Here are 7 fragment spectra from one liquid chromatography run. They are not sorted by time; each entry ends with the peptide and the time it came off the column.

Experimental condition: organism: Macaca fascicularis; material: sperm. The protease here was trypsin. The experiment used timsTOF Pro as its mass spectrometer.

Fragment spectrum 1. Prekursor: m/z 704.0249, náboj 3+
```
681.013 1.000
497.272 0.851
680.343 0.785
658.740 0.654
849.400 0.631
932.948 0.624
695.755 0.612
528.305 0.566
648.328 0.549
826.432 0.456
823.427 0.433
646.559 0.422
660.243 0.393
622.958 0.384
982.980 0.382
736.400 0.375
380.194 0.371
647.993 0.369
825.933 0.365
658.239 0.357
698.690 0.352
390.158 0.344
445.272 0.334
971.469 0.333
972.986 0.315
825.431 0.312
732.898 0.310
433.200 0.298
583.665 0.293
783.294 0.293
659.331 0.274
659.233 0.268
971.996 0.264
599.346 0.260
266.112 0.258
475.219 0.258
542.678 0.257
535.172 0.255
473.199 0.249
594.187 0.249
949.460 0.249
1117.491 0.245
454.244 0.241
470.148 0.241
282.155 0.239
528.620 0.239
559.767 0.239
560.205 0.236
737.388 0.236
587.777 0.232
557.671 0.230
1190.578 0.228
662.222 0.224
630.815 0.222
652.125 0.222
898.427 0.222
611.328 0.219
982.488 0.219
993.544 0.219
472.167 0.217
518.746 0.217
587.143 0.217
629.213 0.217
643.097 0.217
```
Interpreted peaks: 528.305: y5, 599.346: y6 +A, 736.400: y7 +H, 823.427: y8 +S, 993.544: y10 +GI, 497.272: y10++, 611.328: y12++ +LD, 825.431: y15++ +WKN, 971.469: y17++ +YE, 647.993: y17+++, 680.343: y18+++ +P, 587.777: b10++, 932.948: b17++, 982.488: b18++ +V, 659.331: y13-H2O++, 648.328: y17+++ isotope, 825.933: y15++ isotope, 826.432: y15++ 2nd isotope
Shortlist:
#1 APYEWKNLDGISHAPNAVK: 99%
tR = 41.2 min

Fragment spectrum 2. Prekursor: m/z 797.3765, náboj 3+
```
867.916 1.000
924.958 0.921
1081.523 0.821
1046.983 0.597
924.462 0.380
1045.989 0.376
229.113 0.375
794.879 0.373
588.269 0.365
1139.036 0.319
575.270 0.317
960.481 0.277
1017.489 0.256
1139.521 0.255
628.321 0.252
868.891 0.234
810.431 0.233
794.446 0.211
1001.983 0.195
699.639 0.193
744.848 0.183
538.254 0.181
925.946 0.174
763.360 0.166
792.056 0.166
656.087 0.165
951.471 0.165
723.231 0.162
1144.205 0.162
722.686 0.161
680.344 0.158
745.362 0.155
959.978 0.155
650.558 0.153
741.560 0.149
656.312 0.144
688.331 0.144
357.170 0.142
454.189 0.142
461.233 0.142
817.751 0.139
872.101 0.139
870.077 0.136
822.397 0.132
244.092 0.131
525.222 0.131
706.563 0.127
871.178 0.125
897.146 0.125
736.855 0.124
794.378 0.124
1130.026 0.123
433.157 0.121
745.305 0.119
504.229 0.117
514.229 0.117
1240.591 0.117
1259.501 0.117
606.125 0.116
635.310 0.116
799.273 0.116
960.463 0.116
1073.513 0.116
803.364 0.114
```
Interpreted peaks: 822.397: y7, 588.269: y10++ +HTD, 680.344: y12++ +AI, 744.848: y13++ +E, 794.378: y14++ +V, 867.916: y15++ +F, 924.462: y16++ +L, 959.978: y17++ +A, 1017.489: y18++ +D, 1045.989: y19++ +G, 1081.523: y20++ +A, 1139.036: y21++ +D, 229.113: b2 +LD, 357.170: b4 +AG, 656.312: b7 +DAL, 951.471: y17-NH3++, 1130.026: y21-H2O++, 454.189: b5-H2O, 525.222: b6-H2O, 628.321: a7, 244.092: internal DAG, 960.481: y17++ isotope
Shortlist:
#1 LDAGDALFVEAIHTDTDNFGIR: 90%
tR = 71.5 min

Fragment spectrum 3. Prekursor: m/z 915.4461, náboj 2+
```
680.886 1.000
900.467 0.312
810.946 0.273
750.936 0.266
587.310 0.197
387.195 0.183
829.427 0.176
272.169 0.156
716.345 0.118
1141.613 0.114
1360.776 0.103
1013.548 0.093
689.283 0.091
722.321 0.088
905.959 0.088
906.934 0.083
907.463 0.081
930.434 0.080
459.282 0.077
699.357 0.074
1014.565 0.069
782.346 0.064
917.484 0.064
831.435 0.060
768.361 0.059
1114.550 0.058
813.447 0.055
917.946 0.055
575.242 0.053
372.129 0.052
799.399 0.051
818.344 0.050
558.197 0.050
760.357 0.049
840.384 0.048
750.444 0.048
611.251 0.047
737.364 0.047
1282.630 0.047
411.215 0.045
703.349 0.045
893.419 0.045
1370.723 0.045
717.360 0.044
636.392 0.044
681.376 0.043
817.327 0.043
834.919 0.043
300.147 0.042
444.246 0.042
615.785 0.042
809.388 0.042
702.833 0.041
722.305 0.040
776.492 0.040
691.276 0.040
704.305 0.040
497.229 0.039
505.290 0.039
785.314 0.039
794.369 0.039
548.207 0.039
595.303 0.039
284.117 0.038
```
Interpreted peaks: 272.169: y2 +PR, 387.195: y3 +D, 587.310: y5 +SL, 716.345: y6 +E, 829.427: y7 +L, 900.467: y8 +A, 1013.548: y9 +L, 1141.613: y10 +Q, 689.283: b7, 817.327: b8 +Q, 930.434: b9 +L, 1114.550: b11 +AL, 372.129: b4-H2O, 558.197: b6-H2O, 906.934: precursor-NH3++
Shortlist:
#1 AAC[Carbamidomethyl]SADLQLALESLDPR: 99%
tR = 64.2 min

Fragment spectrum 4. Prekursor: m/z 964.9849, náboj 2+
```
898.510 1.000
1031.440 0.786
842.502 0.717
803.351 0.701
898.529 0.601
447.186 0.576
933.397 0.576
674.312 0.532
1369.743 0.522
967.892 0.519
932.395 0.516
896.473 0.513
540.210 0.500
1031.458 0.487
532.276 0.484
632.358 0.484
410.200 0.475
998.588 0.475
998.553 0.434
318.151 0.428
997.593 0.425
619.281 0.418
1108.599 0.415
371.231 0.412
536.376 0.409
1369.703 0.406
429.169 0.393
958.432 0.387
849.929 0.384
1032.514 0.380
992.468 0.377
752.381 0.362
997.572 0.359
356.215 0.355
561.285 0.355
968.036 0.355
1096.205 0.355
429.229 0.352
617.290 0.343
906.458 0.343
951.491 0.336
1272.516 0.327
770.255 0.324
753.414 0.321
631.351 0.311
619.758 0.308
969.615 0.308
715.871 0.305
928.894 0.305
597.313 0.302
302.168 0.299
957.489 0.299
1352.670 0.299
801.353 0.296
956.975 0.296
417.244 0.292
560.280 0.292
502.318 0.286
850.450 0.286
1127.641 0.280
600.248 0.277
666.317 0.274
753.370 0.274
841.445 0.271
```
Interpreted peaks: 502.318: y4, 631.351: y5 +E, 898.529: y8 +GPL, 997.593: y9 +V, 1369.703: y13, 849.929: y16++ +SEL, 318.151: b3 +MVS, 447.186: b4 +E, 560.280: b5 +L, 617.290: b6 +G, 674.312: b7 +G, 803.351: b8 +E, 932.395: b9 +E, 1031.458: b10 +V, 371.231: y3-H2O, 1108.599: y10-H2O, 1352.670: y13-NH3, 429.169: b4-H2O, 532.276: a5, 356.215: internal LEL, 429.229: internal VSEL, 933.397: b9 isotope, 998.588: y9 isotope
Shortlist:
#1 MVSELGGEEVGPLELEIK: 99%
tR = 62.2 min

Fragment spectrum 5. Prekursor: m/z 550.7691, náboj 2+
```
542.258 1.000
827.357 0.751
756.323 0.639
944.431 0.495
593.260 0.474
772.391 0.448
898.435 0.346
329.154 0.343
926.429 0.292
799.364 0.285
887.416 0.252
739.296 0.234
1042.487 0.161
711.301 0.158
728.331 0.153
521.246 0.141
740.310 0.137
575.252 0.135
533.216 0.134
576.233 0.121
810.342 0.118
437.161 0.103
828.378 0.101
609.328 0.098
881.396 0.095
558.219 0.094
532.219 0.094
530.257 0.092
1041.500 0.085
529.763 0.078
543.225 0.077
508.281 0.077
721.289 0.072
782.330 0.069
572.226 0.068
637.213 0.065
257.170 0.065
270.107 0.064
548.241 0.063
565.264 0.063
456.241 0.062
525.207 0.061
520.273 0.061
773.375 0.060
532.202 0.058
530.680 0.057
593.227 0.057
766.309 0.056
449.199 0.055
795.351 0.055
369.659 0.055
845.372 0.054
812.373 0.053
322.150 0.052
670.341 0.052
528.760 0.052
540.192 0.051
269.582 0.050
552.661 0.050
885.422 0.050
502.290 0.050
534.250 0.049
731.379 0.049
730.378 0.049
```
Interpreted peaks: 508.281: y4, 609.328: y5 +T, 772.391: y6 +Y, 887.416: y7 +D, 944.431: y8 +G, 329.154: b3 +RGD, 593.260: b5 +YT, 756.323: b6 +Y, 827.357: b7 +A, 926.429: b8 +V, 575.252: b5-H2O, 576.233: b5-NH3, 739.296: b6-NH3, 369.659: b6-H2O++, 810.342: b7-NH3, 565.264: a5, 728.331: a6, 799.364: a7, 898.435: a8, 542.258: precursor-NH3++, 437.161: internal GDYT
Shortlist:
#1 RGDYTYAVR: 99%
tR = 6.6 min

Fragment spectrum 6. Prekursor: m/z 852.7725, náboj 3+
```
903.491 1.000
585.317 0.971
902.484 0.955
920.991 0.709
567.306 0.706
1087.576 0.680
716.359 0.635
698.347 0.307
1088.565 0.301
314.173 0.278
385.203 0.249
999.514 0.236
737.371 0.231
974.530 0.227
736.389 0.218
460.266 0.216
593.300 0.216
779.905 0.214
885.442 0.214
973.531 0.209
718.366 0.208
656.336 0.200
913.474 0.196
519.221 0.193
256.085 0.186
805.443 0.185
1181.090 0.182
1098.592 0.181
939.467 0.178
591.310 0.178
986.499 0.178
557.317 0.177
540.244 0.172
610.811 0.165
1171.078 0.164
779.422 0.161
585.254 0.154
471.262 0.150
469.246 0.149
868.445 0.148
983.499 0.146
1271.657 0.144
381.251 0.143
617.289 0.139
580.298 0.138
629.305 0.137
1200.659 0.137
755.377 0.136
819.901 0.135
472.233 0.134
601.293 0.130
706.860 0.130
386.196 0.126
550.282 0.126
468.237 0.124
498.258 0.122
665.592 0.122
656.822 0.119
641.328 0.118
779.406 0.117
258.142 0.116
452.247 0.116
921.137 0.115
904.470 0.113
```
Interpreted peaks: 460.266: y4, 591.310: y5 +M, 805.443: y7 +TI, 902.484: y8 +P, 973.531: y9 +A, 1087.576: y10 +N, 1200.659: y11 +L, 779.422: y15++, 920.991: y18++ +PSV, 986.499: y19++ +M, 314.173: b3 +VVD, 385.203: b4 +A, 472.233: b5 +S, 585.317: b6 +I, 716.359: b7 +M, 999.514: b10 +PSV, 1098.592: b11 +V, 258.142: y2-H2O, 1171.078: y23-NH3++, 567.306: b6-H2O, 698.347: b7-H2O, 903.491: y8 isotope, 974.530: y9 isotope
Shortlist:
#1 VVDASIMPSVVSGNLNAPTIMIAEK: 99%
tR = 73.2 min

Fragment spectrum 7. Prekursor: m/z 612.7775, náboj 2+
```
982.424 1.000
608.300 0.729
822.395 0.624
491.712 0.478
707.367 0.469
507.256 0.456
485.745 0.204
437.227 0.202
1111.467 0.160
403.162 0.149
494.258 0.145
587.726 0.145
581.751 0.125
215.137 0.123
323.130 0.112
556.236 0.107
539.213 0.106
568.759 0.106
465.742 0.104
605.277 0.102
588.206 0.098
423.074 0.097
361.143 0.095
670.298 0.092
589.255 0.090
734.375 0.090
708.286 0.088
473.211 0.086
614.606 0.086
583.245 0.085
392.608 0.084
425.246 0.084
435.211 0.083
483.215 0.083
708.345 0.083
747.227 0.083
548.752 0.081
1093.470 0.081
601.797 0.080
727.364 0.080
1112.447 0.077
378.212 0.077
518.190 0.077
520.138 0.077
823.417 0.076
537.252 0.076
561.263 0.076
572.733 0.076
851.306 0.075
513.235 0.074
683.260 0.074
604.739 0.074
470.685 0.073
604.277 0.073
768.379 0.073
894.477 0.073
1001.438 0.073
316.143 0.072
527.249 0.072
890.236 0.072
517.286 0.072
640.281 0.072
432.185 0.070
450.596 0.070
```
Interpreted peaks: 507.256: y4, 608.300: y5 +T, 707.367: y6 +V, 822.395: y7 +D, 982.424: y8 +C[Carbamidomethyl], 491.712: y8++, 1111.467: y9 +E, 556.236: y9++, 403.162: b3 +LEC[Carbamidomethyl], 518.190: b4 +D, 1093.470: y9-H2O, 215.137: a2
Shortlist:
#1 LEC[Carbamidomethyl]DVTC[Carbamidomethyl]VTK: 99%
tR = 13.5 min